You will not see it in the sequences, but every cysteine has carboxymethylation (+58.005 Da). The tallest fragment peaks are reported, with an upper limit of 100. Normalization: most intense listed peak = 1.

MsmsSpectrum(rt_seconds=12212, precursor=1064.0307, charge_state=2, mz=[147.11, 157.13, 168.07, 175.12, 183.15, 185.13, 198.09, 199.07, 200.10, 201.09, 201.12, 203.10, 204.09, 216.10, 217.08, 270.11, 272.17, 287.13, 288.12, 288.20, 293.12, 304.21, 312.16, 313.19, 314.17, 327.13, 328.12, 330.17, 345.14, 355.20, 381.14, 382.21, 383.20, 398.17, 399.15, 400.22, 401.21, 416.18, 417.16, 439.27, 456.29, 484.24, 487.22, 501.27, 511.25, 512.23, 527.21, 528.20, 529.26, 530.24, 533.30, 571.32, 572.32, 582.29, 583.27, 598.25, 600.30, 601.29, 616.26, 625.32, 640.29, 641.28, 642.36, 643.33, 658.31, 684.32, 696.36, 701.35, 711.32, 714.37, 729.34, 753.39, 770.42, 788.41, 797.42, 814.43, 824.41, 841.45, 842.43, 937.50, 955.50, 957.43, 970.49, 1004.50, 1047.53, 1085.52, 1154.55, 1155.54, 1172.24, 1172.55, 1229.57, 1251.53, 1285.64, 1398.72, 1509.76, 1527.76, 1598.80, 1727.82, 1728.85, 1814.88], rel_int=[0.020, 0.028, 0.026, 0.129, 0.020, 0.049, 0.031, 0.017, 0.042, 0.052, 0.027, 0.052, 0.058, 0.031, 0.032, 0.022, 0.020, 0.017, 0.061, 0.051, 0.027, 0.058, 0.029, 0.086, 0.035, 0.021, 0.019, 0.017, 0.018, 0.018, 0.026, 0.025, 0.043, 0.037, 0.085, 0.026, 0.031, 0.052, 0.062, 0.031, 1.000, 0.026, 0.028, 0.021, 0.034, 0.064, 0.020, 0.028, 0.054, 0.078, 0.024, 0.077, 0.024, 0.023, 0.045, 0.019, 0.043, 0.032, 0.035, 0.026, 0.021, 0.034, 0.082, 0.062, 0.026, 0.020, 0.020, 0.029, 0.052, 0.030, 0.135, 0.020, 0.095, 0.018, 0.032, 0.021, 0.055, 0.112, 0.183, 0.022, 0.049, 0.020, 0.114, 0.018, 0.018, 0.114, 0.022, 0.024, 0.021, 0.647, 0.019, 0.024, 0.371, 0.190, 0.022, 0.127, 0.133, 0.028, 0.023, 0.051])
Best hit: IAQSEAELISDEAQADPALR (near certain, 99%)
Mods: none; Monoisotopic mass: 2126.0491 Da; Precursor mass error: -1.1 ppm; Bonds covered: 17 of 19; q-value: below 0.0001; Organism: Callithrix jacchus; Observed mass: 2126.047 Da; Order taken from the database: I1-A2, P17-A18
Matched peaks: 157.13 (a2), 175.12 (y1), 185.13 (b2), 198.09 (int QS-H2O), 199.07 (int SE-H2O), 200.10 (int AQ), 201.09 (int EA), 201.12 (int IS), 216.10 (int QS), 217.08 (int SE), 270.11 (int SEA-H2O), 287.13 (int AQS), 288.12 (int SEA), 288.20 (y2), 313.19 (b3), 314.17 (int AEL), 327.13 (int QSE-H2O), 345.14 (int QSE), 382.21 (b4-H2O), 383.20 (b4-NH3), 400.22 (b4), 416.18 (int AQSE), 417.16 (int SEAE), 439.27 (y4-NH3), 456.29 (y4), 511.25 (b5-H2O), 512.23 (b5-NH3), 529.26 (b5), 571.32 (y5), 582.29 (b6-H2O), 583.27 (b6-NH3), 600.30 (b6), 625.32 (y6-NH3), 642.36 (y6), 643.33 (y12 2+), 701.35 (a7), 711.32 (b7-H2O), 729.34 (b7), 753.39 (y7-NH3), 770.42 (y7), 814.43 (a8), 824.41 (b8-H2O), 841.45 (y8), 842.43 (b8), 937.50 (b9-H2O), 955.50 (b9), 970.49 (y9), 1085.52 (y10), 1154.55 (y11-H2O), 1155.54 (y11-H2O isotope), 1172.55 (y11), 1285.64 (y12), 1398.72 (y13), 1509.76 (y14-H2O), 1527.76 (y14), 1598.80 (y15), 1727.82 (y16), 1814.88 (y17)

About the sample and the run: The study covers Callithrix jacchus and Mus musculus. The sample: health: normal; time: adult; extract: postsynaptic density fraction. The proteins were cleaved with trypsin. Instrument = Q Exactive HF-X; fragmentation = HCD.